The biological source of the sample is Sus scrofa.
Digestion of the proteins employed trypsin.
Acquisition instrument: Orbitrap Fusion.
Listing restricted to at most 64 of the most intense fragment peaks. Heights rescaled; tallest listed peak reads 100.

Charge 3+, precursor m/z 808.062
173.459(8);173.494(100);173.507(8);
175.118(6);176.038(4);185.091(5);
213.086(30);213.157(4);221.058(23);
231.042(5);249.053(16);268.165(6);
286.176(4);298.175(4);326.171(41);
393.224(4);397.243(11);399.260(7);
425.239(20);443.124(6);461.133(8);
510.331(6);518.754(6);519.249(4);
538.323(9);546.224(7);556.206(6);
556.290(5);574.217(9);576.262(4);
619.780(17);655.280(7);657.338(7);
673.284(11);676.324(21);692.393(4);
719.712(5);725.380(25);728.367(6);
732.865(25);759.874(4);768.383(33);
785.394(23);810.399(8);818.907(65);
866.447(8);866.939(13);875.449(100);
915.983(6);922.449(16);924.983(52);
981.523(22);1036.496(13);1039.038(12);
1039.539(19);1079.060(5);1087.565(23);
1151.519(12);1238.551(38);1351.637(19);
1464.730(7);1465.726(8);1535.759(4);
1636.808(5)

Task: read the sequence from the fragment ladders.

The neutral mass of the precursor (m/z 808.062, 3+) is 2421.164 Da.

y ions, from the C-terminus, starting at water plus a proton (19.018):
y1 175.118: +156.100 = R
y3 393.224: +218.106 = maybe A + F; order not shown
y4 556.290: +163.066 = Y
y5 657.338: +101.048 = T
y6 728.367: +71.029 = A
y7 785.394: +57.027 = G
y8 922.449: +137.055 = H
y9 1036.496: +114.047 = N
y10 1151.519: +115.023 = D
y11 1238.551: +87.032 = S
y12 1351.637: +113.086 = L/I
y13 1464.730: +113.093 = L/I
y14 1535.759: +71.029 = A
y15 1636.808: +101.049 = T
Subtract the last y ion from the whole peptide (MH+): 785.36 = unidentified residues

In the b series, reading runs from the N-terminus and begins at a proton (1.007):
b2 249.053: +248.046 = maybe C(+58.01) + S; order not shown
b4 461.133: +212.080 = maybe D + P; order not shown
b5 574.217: +113.084 = L/I
b6 673.284: +99.067 = V

Given the precursor mass, the b ion at 673.284 and the y ion at 1636.808 break bonds that are 113.09 apart: L/I

That gives (248.046 Da)(212.080 Da)LVLTALLSDNHGATY(218.106 Da)R; these steps do not settle the rest. L stands for leucine or isoleucine, which have the same mass.

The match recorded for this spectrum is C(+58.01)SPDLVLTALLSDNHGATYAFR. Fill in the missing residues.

C(+58.01)S accounts for the 248.046 gap (calc. 248.047).
PD accounts for the 212.080 gap (calc. 212.080).
AF accounts for the 218.106 gap (calc. 218.106).
Whole peptide: calculated 2421.163 Da, measured 2421.164.

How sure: 99%
What each peak is: y16++ (875.449), y15++ (818.907), y17++ (924.983), int(PDL) (326.171), y11 (1238.551), y14++ (768.383), int(PD) (213.086), y13++ (732.865), y20+++ (725.380), y7 (785.394), y20++ (1087.565), a2 (221.058), y18++ (981.523), y12++ (676.324), int(PDLV) (425.239), y12 (1351.637), y19++ iso1 (1039.539), y11++ (619.780), y8 (922.449), b2 (249.053), y16-NH3++ (866.939), y9 (1036.496), y10 (1151.519), y19++ (1039.038), b6 (673.284), int(PDLVL) (538.323), b5 (574.217), y13 iso1 (1465.726), y16-H2O++ (866.447), b4 (461.133), b6-H2O (655.280), y5 (657.338), y13 (1464.730), a5 (546.224), int(LTAL) (399.260), int(LTA-H2O) (268.165), b4-H2O (443.124), y9++ (518.754), y17-H2O++ (915.983), b5-H2O (556.206), y6 (728.367), y1 (175.118), b2-H2O (231.042), y20-NH3++ (1079.060), y15 (1636.808), y4 (556.290), int(SP) (185.091), int(LTA) (286.176), y14 (1535.759), y3 (393.224), y10++ (576.262), y14-NH3++ (759.874)